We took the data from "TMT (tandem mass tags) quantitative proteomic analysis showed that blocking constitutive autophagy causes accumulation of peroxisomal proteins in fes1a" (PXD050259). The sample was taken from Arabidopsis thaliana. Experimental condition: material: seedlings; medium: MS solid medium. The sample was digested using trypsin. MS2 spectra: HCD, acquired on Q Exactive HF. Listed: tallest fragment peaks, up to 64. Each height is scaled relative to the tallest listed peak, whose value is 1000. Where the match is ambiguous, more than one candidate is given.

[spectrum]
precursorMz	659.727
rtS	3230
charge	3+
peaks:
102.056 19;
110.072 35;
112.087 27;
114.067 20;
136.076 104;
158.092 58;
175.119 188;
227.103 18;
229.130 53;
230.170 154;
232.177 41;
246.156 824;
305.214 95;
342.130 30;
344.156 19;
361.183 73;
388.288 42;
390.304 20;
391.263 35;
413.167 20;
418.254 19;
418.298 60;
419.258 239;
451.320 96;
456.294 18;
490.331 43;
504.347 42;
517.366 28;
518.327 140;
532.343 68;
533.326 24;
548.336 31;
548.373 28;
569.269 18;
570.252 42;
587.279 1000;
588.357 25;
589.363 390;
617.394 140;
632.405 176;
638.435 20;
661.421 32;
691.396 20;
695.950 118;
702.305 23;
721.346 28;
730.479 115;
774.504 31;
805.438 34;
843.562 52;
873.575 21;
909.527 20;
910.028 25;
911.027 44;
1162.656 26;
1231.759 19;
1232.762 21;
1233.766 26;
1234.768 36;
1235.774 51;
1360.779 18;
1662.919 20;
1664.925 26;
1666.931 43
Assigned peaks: 175.119 = y1; 246.156 = y2; 361.183 = y3; 587.279 = y5; 702.305 = y6; 1360.779 = y9; 419.258 = b1; 518.327 = b2; 617.394 = b3; 730.479 = b4; 843.562 = b5; 638.435 = b6^2+; 695.950 = b7^2+; 158.092 = y1-17; 229.130 = y2-17; 344.156 = y3-17; 569.269 = y5-18; 570.252 = y5-17; 391.263 = a1; 490.331 = a2; 227.103 = internal PE; 342.130 = internal DPE; 413.167 = internal PEDA; 548.336 = internal K(tmtpro)D; 661.421 = internal IK(tmtpro)D; 774.504 = internal LIK(tmtpro)D; 102.056 = E immonium; 112.087 = R-17 immonium; 305.214 = cleaved tag
Likeliest peptide: (tmtpro)-NVVLIK(tmtpro)DPEDAR [99%]
Calculated monoisotopic mass: 1976.1552 Da
Matched intensity: 66%
Neutral mass: 1976.159 Da
Stretches of unproven order: P8-E9